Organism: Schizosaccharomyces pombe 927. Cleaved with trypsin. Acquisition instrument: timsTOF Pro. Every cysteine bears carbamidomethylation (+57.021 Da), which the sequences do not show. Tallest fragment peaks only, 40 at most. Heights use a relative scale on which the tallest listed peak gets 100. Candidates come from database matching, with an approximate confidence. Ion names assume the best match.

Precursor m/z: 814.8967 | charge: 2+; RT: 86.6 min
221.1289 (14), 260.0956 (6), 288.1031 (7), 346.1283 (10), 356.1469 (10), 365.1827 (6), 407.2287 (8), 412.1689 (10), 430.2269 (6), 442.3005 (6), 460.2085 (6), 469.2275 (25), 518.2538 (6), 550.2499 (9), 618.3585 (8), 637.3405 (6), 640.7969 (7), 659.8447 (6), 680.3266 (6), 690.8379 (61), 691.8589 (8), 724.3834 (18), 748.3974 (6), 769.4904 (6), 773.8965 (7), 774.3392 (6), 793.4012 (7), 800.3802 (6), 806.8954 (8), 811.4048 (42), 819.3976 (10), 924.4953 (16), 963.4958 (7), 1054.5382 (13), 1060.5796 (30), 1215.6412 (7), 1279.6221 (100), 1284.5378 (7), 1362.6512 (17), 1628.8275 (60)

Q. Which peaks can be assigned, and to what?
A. 407.2287 y3, 637.3405 y5, 724.3834 y6, 811.4048 y7, 924.4953 y8, 1279.6221 y11, 690.8379 y12++, 442.3005 y4-CH4SO, 793.4012 y7-H2O, 1362.6512 y12-H2O, 800.3802 b7-H2O, 221.1289 a2, 356.1469 PEE internal, 469.2275 PEEI internal

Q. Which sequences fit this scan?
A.
1) TFTPEEISSMVLM(+15.99)K - 90%
2) TFTPEEISSM(+15.99)VLMK - 10%
These differ only in where the modification sits.